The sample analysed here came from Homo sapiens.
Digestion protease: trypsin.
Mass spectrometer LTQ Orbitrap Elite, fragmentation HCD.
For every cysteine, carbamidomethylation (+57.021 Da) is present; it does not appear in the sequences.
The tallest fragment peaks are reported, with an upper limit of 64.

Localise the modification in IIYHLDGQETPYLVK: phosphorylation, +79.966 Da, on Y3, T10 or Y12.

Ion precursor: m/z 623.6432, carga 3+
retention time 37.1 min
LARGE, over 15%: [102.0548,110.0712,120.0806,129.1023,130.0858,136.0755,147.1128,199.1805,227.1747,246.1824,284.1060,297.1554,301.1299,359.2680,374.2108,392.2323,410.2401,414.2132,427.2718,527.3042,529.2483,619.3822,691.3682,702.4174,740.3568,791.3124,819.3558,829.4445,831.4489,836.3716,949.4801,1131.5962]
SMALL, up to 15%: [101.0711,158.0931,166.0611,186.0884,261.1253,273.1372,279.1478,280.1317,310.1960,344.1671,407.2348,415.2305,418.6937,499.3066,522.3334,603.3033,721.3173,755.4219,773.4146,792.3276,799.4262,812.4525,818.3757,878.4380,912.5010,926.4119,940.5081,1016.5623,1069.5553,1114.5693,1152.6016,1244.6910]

Checked against y5++ at 310.1960, y4 at 522.3334 and y5 at 619.3822: T10 fits, no fit for Y12. It is T10, and not Y3, that fits b4 at 527.3042, y8++ at 529.2483 and y12++ at 740.3568. So it is T10: IIYHLDGQET[+79.9663]PYLVK.

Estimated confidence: firm
Annotation:
101.0711: imm Q
102.0548: imm E
110.0712: imm H
129.1023: y1-H2O
130.0858: y1-NH3
136.0755: imm Y
147.1128: y1
199.1805: a2
227.1747: b2
246.1824: y2
310.1960: y5++
359.2680: y3
374.2108: int PYL
414.2132: int IYH
499.3066: a4
522.3334: y4
527.3042: b4
529.2483: y8++
619.3822: y5
691.3682: y12-H3PO4++
702.4174: y6-H3PO4
740.3568: y12++
755.4219: b6
829.4445: y14-H3PO4++
831.4489: y7-H3PO4
878.4380: y14++
912.5010: a8
940.5081: b8
1016.5623: y9-H3PO4
1069.5553: b9
1131.5962: y10-H3PO4